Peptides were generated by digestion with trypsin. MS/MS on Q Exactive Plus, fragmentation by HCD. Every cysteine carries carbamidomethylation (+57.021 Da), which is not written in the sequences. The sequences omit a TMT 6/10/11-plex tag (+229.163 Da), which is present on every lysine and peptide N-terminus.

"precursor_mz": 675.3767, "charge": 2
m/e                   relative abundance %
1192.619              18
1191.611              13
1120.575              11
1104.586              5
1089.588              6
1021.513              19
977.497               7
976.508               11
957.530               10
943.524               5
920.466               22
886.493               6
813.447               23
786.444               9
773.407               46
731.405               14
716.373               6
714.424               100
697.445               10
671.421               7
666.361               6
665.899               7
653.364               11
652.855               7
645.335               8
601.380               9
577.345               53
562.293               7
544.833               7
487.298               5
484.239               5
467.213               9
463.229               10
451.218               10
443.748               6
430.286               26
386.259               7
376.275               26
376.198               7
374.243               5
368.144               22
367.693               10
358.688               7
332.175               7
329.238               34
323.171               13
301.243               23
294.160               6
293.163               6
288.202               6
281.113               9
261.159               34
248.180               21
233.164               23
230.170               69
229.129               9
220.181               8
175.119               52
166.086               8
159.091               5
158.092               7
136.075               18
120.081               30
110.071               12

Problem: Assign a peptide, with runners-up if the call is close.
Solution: VTPMDIAFAR, confident

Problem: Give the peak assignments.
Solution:
ion	m/z
immonium F	120.081
y1-NH3	158.092
y1	175.119
y2-NH3	229.129
intact tag	230.170
a1	301.243
b1	329.238
y3-NH3	376.198
b2	430.286
y5	577.345
b5	773.407
b6	886.493
y8	920.466
b7	957.530
y9	1021.513
b8	1104.586

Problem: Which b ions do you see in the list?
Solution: b1, b2, b5, b6, b7 and b8.

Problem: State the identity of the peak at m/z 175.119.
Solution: You are looking at y1 at m/z 175.119, which corresponds to the last residue (R), charge 1+.

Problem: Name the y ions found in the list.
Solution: y1, y5, y8 and y9.

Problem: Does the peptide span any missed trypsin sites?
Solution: There are none.